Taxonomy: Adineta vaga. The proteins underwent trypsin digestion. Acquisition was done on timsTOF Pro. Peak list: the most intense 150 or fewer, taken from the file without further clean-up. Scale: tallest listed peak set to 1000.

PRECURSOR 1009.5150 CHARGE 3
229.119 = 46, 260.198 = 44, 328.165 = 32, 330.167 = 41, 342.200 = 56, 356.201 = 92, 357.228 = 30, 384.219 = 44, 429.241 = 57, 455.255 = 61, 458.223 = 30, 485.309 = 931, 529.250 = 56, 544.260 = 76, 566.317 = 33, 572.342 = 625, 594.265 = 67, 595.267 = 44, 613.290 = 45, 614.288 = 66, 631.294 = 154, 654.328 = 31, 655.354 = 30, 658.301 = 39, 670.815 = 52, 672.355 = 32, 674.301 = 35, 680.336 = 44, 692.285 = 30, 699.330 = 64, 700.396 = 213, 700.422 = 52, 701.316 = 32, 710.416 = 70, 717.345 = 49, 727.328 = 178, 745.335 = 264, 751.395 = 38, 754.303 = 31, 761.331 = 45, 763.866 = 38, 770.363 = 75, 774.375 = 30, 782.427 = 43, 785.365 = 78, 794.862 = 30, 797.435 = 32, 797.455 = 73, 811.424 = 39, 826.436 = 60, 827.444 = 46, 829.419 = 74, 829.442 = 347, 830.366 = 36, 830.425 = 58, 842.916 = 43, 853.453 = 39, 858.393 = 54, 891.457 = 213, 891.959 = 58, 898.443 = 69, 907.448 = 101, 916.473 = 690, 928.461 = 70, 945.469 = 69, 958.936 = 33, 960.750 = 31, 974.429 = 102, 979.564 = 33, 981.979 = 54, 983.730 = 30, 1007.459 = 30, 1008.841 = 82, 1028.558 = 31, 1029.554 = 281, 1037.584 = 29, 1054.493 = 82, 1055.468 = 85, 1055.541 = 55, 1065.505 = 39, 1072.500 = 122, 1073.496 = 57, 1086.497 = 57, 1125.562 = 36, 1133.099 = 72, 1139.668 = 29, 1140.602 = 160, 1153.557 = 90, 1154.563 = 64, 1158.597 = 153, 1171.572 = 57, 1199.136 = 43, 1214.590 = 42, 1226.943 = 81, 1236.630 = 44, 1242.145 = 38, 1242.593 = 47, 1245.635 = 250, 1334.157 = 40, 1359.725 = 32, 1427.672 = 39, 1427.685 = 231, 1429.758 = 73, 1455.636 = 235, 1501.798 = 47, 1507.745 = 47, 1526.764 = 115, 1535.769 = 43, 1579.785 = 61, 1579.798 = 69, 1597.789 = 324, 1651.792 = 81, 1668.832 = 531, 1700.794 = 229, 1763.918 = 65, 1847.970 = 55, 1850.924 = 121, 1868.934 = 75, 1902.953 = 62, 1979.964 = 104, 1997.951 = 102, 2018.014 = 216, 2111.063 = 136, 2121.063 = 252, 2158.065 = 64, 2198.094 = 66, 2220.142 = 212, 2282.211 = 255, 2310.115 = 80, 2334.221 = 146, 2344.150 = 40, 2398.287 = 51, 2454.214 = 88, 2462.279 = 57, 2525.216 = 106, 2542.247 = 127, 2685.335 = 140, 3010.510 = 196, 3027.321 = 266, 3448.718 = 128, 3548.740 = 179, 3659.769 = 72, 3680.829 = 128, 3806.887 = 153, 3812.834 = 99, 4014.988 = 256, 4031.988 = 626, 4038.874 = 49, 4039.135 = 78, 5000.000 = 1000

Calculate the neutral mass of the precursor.
3025.523 Da, which is the difference m/z − 1.00728 multiplied by 3.

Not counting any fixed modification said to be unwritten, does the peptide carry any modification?
None.

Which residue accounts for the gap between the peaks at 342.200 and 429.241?
The distance between the peaks is 87.041, which fits the residue mass of serine (S), 87.032.

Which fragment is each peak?
b2 229.119
y2 260.198
LSE internal 330.167
b3 342.200
b4 429.241
ISEQ internal 458.223
y4 485.309
b5 544.260
y5 572.342
b6-H2O 613.290
b6 631.294
y6 700.396
a7 717.345
b7-H2O 727.328
b7 745.335
y7-H2O 811.424
y7 829.442
y8 916.473
y9 1029.554
b10-H2O 1054.493
b10-NH3 1055.468
b10 1072.500
b10+i 1073.496
y22-NH3²⁺ 1133.099
y10-H2O 1140.602
b11-H2O 1153.557
b11-H2O+i 1154.563
y10 1158.597
b11 1171.572
y24²⁺ 1242.145
b12 1242.593
y11 1245.635
y26-H2O²⁺ 1334.157
b14 1427.685
y13 1429.758
b15 1526.764
b16-H2O 1579.785
b16 1597.789
b17-NH3 1651.792
b17 1668.832
b18-H2O 1763.918
b19-H2O 1850.924
b19 1868.934
b20-H2O 1979.964
b20 1997.951
b21 2111.063
b22 2198.094
y22 2282.211
b23-NH3 2310.115
b25-NH3 2525.216
b25 2542.247
y26 2685.335

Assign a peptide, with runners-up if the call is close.
DLLSDSNPMVVANAVAALSEISEQSPQIK
Chance of being right: 0.99
Alternatives: none

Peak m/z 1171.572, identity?
That peak, m/z 1171.572, is b11: the first 11 residues (DLLSDSNPMVV), charge 1+.

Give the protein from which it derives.
AP complex subunit beta (XAT740_LOCUS27647, A0A815BT83, Adineta ricciae), residues 163 to 191 (shared; other genes: 9).